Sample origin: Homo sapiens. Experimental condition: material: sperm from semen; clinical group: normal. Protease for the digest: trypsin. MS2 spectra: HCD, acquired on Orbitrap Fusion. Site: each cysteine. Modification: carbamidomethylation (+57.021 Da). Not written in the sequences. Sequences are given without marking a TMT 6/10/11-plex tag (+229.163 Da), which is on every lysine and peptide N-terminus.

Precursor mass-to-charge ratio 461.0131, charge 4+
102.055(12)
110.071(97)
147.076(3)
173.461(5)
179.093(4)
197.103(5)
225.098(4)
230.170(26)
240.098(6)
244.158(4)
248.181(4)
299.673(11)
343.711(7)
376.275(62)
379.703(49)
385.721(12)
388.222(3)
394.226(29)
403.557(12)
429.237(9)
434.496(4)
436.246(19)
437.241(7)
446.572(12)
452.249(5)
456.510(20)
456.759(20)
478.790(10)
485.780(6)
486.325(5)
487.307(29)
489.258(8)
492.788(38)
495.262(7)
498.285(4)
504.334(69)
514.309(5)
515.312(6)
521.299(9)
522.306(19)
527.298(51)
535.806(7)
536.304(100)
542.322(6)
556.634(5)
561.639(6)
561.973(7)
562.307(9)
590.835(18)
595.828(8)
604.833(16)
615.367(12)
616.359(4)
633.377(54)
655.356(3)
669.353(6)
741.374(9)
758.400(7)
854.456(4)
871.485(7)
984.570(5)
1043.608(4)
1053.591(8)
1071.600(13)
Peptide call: REQDLLSHEQK - near certain, 99%
Modifications: only the fixed ones | Calculated monoisotopic mass: 1840.0209 Da | Share of listed intensity explained: 83% | Cleavages seen: 8 of 10 | Specificity: one end was not made by the enzyme
Fragment matches:
536.304	b7++
110.071	H immonium
504.334	y2
376.275	y1
633.377	y3
527.298	b7-H2O++
379.703	b4++
492.788	b6++
487.307	y2-NH3
230.170	intact tag
456.759	p-NH3++++
456.510	p-H2O++++
436.246	b5++
590.835	y8-H2O++
604.833	b8++
1071.600	b7
403.557	b8+++
615.367	y3-H2O
446.572	b9+++
385.721	y4++
102.055	E immonium
429.237	y5++
741.374	b4-NH3
1053.591	b7-H2O
595.828	b8-H2O++
489.258	b10+++
871.485	b5
758.400	b4
485.780	y6++
515.312	b2
669.353	b9++
542.322	y7++
197.103	internal SH-CO
486.325	y2-H2O
984.570	b6
1043.608	a7
244.158	y2-NH3++
854.456	b5-NH3
225.098	internal SH
498.285	b2-NH3
655.356	y9-NH3++